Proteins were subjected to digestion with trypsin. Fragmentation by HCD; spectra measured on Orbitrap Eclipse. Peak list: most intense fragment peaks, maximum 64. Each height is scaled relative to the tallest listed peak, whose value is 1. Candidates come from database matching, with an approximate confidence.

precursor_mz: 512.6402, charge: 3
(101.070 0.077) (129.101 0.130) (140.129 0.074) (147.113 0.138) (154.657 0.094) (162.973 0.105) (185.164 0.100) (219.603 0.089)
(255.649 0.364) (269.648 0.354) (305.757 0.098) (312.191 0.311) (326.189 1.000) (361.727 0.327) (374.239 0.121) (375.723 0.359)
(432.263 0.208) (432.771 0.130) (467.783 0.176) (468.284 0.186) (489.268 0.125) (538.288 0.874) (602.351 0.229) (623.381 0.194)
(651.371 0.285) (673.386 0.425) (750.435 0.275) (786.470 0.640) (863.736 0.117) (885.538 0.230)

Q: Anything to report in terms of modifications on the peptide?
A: The answer is no.

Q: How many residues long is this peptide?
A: Residue count: 13.

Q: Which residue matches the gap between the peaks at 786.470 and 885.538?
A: The observed gap, 99.068, agrees with the residue mass of valine (V), 99.068.

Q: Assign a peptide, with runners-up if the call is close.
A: FRPHLVLALDQVK - high, 99%

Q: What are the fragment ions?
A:
b5 2+ 326.189
b4 538.288
y7 786.470
y6 673.386
b6 2+ 375.723
b4 2+ 269.648
b5 651.371
b6 750.435
y8 885.538
y5 602.351
b7 2+ 432.263
a5 623.381
b8 2+ 13C 468.284
b8 2+ 467.783
y1 147.113
y1-H2O 129.101
y4 489.268
y3 374.239
Q immonium 101.070

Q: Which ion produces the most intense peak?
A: Identity of m/z 326.189: b5 2+ - the first 5 residues (FRPHL), charge 2+.

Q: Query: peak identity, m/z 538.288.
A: The ion observed at m/z 538.288 is b4. It represents the first 4 residues (FRPH), charge 1+.

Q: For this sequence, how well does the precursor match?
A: The mass error is +0.3 ppm, as the calculated m/z is 512.6401.

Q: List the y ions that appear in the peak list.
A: y1, y3, y4, y5, y6, y7 and y8.